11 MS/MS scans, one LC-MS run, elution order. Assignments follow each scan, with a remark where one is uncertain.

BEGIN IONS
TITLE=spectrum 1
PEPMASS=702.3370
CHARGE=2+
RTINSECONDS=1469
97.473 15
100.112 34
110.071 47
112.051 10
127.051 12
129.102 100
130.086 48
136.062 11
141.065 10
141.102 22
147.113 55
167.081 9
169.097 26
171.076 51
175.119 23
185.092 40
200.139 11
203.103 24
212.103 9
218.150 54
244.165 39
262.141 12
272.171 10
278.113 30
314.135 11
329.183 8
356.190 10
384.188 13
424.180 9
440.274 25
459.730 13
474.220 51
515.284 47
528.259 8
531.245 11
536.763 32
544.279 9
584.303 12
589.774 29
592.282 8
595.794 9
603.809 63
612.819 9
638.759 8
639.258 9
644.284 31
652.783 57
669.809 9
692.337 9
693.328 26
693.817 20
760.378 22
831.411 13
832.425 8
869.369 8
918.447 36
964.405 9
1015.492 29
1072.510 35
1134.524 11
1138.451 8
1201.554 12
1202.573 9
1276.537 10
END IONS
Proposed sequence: TTEGPSATK(cam)PDDK, probability 70%
Neutral mass: 1402.659 Da
Ion assignments: 129.102 (y1-H2O), 130.086 (y1-NH3), 147.113 (y1), 185.092 (b2-H2O), 203.103 (b2), 262.141 (y2), 314.135 (b3-H2O), 459.730 (y8++), 474.220 (y4), 528.259 (y10-NH3++), 536.763 (y10++), 592.282 (y11-H2O++), 644.284 (b7), 693.328 (parent-H2O++), 693.817 (parent-NH3++), 760.378 (y6), 831.411 (y7), 918.447 (y8), 1015.492 (y9), 1072.510 (y10), 1201.554 (y11)

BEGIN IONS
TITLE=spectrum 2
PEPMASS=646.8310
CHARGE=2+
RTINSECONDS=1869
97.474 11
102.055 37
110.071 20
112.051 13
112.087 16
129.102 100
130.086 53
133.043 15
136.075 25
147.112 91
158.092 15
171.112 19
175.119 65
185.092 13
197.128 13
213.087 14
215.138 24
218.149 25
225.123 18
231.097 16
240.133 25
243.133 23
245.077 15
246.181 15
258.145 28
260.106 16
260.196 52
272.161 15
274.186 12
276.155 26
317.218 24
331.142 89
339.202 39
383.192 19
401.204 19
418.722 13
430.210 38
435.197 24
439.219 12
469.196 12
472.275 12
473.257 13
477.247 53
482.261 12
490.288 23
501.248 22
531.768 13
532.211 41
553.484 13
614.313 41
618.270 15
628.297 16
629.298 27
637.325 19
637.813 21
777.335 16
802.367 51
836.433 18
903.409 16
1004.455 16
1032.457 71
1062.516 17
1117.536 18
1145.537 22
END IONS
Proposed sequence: RSPTSTGDTELK isolated at M+1, probability 75%
Neutral mass: 1291.647 Da (M+1 peak)
Ion assignments: 102.055 (immonium E), 112.087 (immonium R-NH3), 129.102 (y1-H2O), 130.086 (y1-NH3), 147.112 (y1), 260.196 (y2), 472.275 (y4-H2O), 473.257 (y4-NH3), 490.288 (y4), 637.325 (parent-H2O++), 637.813 (parent-NH3++), 802.367 (b8), 903.409 (b9), 1004.455 (a10), 1032.457 (b10), 1117.536 (y11-H2O), 1145.537 (b11)

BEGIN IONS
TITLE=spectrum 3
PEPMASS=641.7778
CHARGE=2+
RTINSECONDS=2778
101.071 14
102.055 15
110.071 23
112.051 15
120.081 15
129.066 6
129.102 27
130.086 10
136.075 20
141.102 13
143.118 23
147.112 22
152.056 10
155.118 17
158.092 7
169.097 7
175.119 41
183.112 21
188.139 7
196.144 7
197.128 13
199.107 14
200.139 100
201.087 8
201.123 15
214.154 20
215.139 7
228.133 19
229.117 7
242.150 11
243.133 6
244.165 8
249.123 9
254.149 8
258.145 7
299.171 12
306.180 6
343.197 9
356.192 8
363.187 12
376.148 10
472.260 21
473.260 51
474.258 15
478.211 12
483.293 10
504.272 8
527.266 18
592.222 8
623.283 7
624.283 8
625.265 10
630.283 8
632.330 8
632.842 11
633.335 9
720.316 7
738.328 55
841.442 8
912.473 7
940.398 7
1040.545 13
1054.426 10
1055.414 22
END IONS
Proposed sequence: NIDSN(deam)PYDTDK, probability 90%; alternatively N(deam)IDSNPYDTDK, probability 5%
The site of the modification is ambiguous.
Monoisotopic mass: 1281.5361 Da
Explained intensity: 34%
Bonds covered: 5 of 10
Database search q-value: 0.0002
Organism: Mus musculus
Neutral mass: 1281.541 Da
Ion assignments, taking the likeliest candidate: 129.102 (y1-H2O), 130.086 (y1-NH3), 136.075 (immonium Y), 147.112 (y1), 200.139 (a2), 228.133 (b2), 363.187 (y3), 376.148 (internal N(deam)PY), 478.211 (y4), 592.222 (internal PYDTD), 720.316 (y6-H2O), 738.328 (y6), 1055.414 (y9)

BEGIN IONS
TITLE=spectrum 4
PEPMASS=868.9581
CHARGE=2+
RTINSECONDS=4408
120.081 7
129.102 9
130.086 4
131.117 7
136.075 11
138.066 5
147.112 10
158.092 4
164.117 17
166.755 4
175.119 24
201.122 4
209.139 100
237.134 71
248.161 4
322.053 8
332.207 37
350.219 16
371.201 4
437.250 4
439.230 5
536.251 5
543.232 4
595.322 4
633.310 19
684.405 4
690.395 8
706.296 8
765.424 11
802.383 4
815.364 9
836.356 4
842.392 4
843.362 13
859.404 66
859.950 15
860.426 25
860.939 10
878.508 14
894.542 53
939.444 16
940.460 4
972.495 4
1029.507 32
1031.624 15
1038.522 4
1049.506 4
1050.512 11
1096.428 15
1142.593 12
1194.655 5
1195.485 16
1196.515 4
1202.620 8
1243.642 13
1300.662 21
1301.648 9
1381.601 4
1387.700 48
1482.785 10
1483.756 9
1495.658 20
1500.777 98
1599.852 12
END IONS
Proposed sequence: HVLSGTLGIPEH(cam)TYR, probability 90%
Monoisotopic mass: 1735.9006 Da
Explained intensity: 64%
Bonds covered: 12 of 14
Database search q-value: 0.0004
Organism: Mus musculus
Neutral mass: 1735.902 Da
Ion assignments: 136.075 (immonium Y), 158.092 (y1-NH3), 175.119 (y1), 201.122 (internal LS), 209.139 (a2), 237.134 (b2), 332.207 (b3-H2O), 350.219 (b3), 437.250 (b4), 439.230 (y3), 595.322 (b6), 633.310 (y4), 690.395 (b7-H2O), 765.424 (b8), 859.404 (y6), 859.950 (parent-H2O++), 878.508 (b9), 972.495 (y7), 1029.507 (y8), 1142.593 (y9), 1243.642 (y10), 1300.662 (y11), 1387.700 (y12), 1483.756 (y13-NH3), 1500.777 (y13), 1599.852 (y14)

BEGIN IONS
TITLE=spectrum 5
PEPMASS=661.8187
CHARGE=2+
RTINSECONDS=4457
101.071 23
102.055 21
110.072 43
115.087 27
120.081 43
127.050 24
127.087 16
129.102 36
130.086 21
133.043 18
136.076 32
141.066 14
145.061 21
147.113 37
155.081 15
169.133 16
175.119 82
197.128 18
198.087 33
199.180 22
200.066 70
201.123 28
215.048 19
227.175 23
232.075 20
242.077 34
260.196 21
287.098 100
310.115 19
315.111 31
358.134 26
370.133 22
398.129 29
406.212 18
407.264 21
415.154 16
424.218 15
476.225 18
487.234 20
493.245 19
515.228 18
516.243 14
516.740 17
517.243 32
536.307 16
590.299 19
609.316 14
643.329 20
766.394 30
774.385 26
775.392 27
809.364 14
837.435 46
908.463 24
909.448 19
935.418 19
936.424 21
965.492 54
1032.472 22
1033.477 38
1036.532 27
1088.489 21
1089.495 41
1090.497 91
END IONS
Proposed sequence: (cam)-DNAGAATEEFIK, probability 65%; alternatively D(cam)NAGAATEEFIK, probability 5%
The site of the modification is ambiguous.
Neutral mass: 1321.623 Da
Ion assignments, taking the likeliest candidate: 102.055 (immonium E), 120.081 (immonium F), 129.102 (y1-H2O), 130.086 (y1-NH3), 145.061 (a1), 147.113 (y1), 260.196 (y2), 287.098 (b2), 358.134 (b3), 398.129 (b4-NH3), 407.264 (y3), 415.154 (b4), 536.307 (y4), 766.394 (y6), 837.435 (y7), 908.463 (y8), 965.492 (y9), 1036.532 (y10)

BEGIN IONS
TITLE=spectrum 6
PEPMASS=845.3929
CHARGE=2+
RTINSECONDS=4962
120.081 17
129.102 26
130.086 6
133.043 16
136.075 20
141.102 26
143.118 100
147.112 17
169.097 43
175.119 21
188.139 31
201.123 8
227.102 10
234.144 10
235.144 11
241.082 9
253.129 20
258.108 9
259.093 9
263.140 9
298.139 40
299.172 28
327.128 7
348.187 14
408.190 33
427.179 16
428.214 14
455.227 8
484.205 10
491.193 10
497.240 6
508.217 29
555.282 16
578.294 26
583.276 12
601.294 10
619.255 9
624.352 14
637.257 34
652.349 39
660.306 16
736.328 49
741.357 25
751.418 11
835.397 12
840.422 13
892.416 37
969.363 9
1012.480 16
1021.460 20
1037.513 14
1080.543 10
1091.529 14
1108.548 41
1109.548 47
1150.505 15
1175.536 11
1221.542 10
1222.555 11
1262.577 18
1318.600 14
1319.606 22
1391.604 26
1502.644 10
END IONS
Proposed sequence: (cam)-IQESYGDVYGIC(cam)TK, probability 75%
Neutral mass: 1688.771 Da
Ion assignments: 129.102 (y1-H2O), 130.086 (y1-NH3), 133.043 (immonium C(cam)), 136.075 (immonium Y), 143.118 (a1), 147.112 (y1), 299.172 (b2), 408.190 (y3), 428.214 (b3), 497.240 (b4-H2O), 578.294 (y5), 660.306 (b5-H2O), 741.357 (y6), 840.422 (y7), 1012.480 (y9), 1175.536 (y10), 1262.577 (y11), 1391.604 (y12), 1502.644 (y13-NH3)

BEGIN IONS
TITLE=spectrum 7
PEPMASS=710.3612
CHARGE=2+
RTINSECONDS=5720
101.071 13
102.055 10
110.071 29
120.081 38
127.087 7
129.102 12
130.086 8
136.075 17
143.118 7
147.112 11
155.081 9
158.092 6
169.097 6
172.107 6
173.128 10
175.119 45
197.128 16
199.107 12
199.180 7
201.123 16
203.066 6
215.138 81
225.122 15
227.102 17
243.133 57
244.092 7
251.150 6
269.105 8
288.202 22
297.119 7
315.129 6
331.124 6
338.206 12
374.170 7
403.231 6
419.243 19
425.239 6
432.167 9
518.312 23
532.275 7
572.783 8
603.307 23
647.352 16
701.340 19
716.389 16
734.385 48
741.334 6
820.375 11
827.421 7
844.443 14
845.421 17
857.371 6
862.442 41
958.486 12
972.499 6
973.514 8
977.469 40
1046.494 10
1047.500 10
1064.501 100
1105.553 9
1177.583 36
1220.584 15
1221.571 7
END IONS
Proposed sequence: ELLSN(deam)QSEVMLR, probability 99%
Monoisotopic mass: 1418.7075 Da
Explained intensity: 61%
Bonds covered: 10 of 11
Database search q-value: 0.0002
Organism: Mus musculus
Neutral mass: 1418.708 Da
Ion assignments: 101.071 (immonium Q), 102.055 (a1), 158.092 (y1-NH3), 173.128 (internal LS-CO), 175.119 (y1), 201.123 (internal LS), 203.066 (internal SN(deam)), 215.138 (a2), 225.122 (b2-H2O), 243.133 (b2), 244.092 (internal N(deam)Q), 288.202 (y2), 331.124 (internal SN(deam)Q), 338.206 (b3-H2O), 419.243 (y3), 425.239 (b4-H2O), 518.312 (y4), 647.352 (y5), 734.385 (y6), 845.421 (y7-NH3), 862.442 (y7), 977.469 (y8), 1046.494 (y9-H2O), 1047.500 (y9-H2O isotope), 1064.501 (y9), 1177.583 (y10)

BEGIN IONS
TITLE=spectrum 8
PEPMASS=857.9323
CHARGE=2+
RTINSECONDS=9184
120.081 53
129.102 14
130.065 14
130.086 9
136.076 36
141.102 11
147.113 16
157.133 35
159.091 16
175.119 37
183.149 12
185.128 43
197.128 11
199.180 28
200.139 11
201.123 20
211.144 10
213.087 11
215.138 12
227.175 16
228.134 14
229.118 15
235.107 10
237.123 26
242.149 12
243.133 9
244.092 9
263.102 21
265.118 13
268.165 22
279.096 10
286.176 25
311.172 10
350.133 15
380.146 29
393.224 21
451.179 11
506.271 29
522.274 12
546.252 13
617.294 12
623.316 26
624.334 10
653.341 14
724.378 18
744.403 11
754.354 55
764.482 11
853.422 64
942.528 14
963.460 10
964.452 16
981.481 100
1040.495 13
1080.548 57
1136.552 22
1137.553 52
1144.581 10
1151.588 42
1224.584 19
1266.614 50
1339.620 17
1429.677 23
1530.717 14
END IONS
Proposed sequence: ALTYDAVQVMTEAFR, probability 99%
Monoisotopic mass: 1713.8396 Da
Explained intensity: 63%
Bonds covered: 11 of 14
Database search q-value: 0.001
Organism: Mus musculus
Neutral mass: 1713.850 Da
Ion assignments: 120.081 (immonium F), 136.076 (immonium Y), 157.133 (a2), 175.119 (y1), 185.128 (b2), 197.128 (internal LT-H2O), 200.139 (internal VQ-CO), 215.138 (internal LT), 228.134 (internal VQ), 237.123 (internal TY-CO), 265.118 (internal TY), 268.165 (b3-H2O), 279.096 (internal YD), 286.176 (b3), 350.133 (internal YDA), 380.146 (internal TYD), 393.224 (y3), 451.179 (internal TYDA), 546.252 (b5-H2O), 617.294 (b6-H2O), 623.316 (y5), 754.354 (y6), 853.422 (y7), 964.452 (y8-NH3), 981.481 (y8), 1080.548 (y9), 1151.588 (y10), 1266.614 (y11), 1429.677 (y12), 1530.717 (y13)

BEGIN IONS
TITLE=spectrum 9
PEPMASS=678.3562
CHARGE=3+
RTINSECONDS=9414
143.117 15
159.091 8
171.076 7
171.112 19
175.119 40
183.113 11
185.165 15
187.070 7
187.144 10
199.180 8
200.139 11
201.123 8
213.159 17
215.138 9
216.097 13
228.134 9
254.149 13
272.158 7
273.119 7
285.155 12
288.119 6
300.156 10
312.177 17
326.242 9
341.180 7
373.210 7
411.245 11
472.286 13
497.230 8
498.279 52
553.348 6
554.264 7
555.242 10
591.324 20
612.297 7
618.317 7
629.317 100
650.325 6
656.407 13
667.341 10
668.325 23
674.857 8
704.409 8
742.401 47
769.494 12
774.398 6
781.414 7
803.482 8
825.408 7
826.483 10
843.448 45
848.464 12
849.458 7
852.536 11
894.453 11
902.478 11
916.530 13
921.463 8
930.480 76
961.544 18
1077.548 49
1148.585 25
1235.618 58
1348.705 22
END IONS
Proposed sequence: LGNTQ(deam)GIISAFSTIMSVHR, probability 70%; alternatively LGN(deam)TQGIISAFSTIMSVHR, probability 20%
The site of the modification is ambiguous.
Organism: Mus musculus
Neutral mass: 2032.047 Da
Ion assignments, taking the likeliest candidate: 143.117 (a2), 171.112 (b2), 175.119 (y1), 183.113 (internal IS-H2O), 187.070 (internal Q(deam)G), 187.144 (internal TI-CO), 201.123 (internal IS), 215.138 (internal TI), 216.097 (internal NT), 254.149 (internal ISA-H2O), 272.158 (internal ISA), 273.119 (internal GNT), 285.155 (b3), 288.119 (internal TQ(deam)G), 300.156 (internal Q(deam)GI), 312.177 (y2), 411.245 (y3), 497.230 (b5-H2O), 498.279 (y4), 555.242 (b6-NH3), 612.297 (y5-NH3), 618.317 (y11++), 629.317 (y5), 667.341 (b7-H2O), 668.325 (b7-NH3), 674.857 (y12++), 742.401 (y6), 781.414 (b8-NH3), 843.448 (y7), 921.463 (b18-NH3++), 930.480 (y8), 1077.548 (y9), 1148.585 (y10), 1235.618 (y11), 1348.705 (y12)

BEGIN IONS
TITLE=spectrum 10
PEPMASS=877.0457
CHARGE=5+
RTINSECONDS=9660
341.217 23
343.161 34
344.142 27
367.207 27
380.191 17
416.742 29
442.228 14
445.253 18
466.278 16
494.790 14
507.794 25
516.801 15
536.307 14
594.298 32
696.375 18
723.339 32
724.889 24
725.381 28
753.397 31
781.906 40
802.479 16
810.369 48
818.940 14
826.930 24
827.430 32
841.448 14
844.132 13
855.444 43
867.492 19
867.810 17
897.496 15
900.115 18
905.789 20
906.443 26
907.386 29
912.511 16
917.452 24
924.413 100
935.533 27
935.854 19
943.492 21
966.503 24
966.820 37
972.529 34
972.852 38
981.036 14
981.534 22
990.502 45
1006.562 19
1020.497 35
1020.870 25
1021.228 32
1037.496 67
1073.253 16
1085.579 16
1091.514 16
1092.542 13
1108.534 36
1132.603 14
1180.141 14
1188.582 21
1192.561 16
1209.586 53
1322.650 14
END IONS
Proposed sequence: unidentified
Neutral mass: 4380.192 Da

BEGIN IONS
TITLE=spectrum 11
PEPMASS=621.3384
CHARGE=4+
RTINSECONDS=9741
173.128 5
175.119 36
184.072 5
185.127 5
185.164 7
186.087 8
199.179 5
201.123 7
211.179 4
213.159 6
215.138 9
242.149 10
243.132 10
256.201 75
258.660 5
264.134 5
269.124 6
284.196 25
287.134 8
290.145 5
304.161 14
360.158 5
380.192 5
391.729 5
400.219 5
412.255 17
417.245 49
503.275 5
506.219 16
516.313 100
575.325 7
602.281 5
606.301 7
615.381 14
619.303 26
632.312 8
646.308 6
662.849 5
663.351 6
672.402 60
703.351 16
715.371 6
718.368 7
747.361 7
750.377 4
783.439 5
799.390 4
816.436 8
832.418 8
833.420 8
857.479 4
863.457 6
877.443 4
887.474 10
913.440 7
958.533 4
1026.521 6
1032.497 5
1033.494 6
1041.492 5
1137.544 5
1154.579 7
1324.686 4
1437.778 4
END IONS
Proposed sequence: (cam)-LLQYADALEHLLSTGQGVVLER, probability 75%
Neutral mass: 2481.324 Da
Ion assignments: 173.128 (internal LS-CO), 175.119 (y1), 185.127 (internal AL), 185.164 (internal VL-CO), 186.087 (internal GQ), 201.123 (internal LS), 213.159 (internal VL), 215.138 (internal LE-CO), 242.149 (internal LQ), 243.132 (internal LE), 256.201 (a2), 258.660 (y4++), 284.196 (b2), 287.134 (y2-NH3), 304.161 (y2), 380.192 (internal LEH), 391.729 (y7-H2O++), 400.219 (y3-NH3), 412.255 (b3), 417.245 (y3), 516.313 (y4), 606.301 (b10++), 615.381 (y5), 662.849 (b11++), 663.351 (b11++ isotope), 672.402 (y6), 783.439 (y7-NH3), 832.418 (b7), 833.420 (b15-NH3++), 857.479 (y8), 958.533 (y9), 1324.686 (b11), 1437.778 (b12)

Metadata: Derived from Mus musculus. Proteins were digested with trypsin. MS2 spectra: HCD, acquired on Q Exactive Plus.